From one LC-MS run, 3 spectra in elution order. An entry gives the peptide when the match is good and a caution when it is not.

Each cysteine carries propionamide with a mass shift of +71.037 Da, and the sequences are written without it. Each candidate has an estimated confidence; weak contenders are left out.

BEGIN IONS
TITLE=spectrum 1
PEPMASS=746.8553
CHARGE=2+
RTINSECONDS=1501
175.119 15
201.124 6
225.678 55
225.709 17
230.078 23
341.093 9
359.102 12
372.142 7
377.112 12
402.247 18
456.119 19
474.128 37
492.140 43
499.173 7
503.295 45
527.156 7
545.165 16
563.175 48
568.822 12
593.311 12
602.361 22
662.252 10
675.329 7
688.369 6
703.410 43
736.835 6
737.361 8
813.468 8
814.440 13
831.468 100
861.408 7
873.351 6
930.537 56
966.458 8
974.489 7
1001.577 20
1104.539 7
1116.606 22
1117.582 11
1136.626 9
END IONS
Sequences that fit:
1) (+27.99)-SGGM(+15.99)DAVQTVTGGLR (0.85)
2) anything else (0.15)
Matched peaks: 175.119 -> y1 +R, 402.247 -> y4 +GGL, 503.295 -> y5 +T, 602.361 -> y6 +V, 703.410 -> y7 +T, 831.468 -> y8 +Q, 930.537 -> y9 +V, 1001.577 -> y10 +A, 1116.606 -> y11 +D, 230.078 -> b3 +(+27.99)-SGG, 377.112 -> b4 +M(+15.99), 492.140 -> b5 +D, 563.175 -> b6 +A, 662.252 -> b7 +V, 813.468 -> y8-H2O, 814.440 -> y8-NH3, 359.102 -> b4-H2O, 474.128 -> b5-H2O, 545.165 -> b6-H2O, 873.351 -> b9-H2O, 201.124 -> internal TV

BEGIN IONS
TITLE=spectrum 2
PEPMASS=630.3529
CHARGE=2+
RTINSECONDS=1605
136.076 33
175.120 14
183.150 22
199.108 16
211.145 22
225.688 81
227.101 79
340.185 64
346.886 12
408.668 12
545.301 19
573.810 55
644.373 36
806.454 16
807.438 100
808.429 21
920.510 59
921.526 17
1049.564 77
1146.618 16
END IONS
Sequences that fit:
1) LPEIYVQLQ(+0.98)R (0.50)
2) LPEIYVQ(+0.98)LQR (0.45)
Matched peaks, taking the likeliest candidate: 175.120 -> y1 +R, 545.301 -> y4 +QLQ(+0.98), 644.373 -> y5 +V, 807.438 -> y6 +Y, 920.510 -> y7 +I, 1049.564 -> y8 +E, 1146.618 -> y9 +P, 573.810 -> y9^2+, 211.145 -> b2 +LP, 340.185 -> b3 +E, 183.150 -> a2, 199.108 -> internal PE-CO, 227.101 -> internal PE, 136.076 -> Imm-Y

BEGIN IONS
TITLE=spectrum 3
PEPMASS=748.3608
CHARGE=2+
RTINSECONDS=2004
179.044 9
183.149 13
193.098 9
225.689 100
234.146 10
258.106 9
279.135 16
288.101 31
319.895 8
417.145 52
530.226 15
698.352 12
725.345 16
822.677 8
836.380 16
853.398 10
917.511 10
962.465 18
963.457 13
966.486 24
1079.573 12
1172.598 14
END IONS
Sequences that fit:
1) (+27.99)-MQELLQTQDFSK (0.90)
Matched peaks: 234.146 -> y2 +SK, 725.345 -> y6, 853.398 -> y7 +Q, 966.486 -> y8 +L, 1079.573 -> y9 +L, 288.101 -> b2 +(+27.99)-MQ, 417.145 -> b3 +E, 530.226 -> b4 +L, 836.380 -> y7-NH3, 258.106 -> internal QE

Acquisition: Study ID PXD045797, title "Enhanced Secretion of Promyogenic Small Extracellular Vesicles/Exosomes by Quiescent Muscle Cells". Sample origin: Mus musculus. Conditions of this sample: strain: C2C12A2 myoblast subclone; material: small extracellular vesicles (exosomes) from culture supernatant; extract: ultracentrifugation exosome pellet, SDS-PAGE in-gel trypsin digest. The sample was digested using trypsin. Acquired on Orbitrap Exploris 240 with HCD.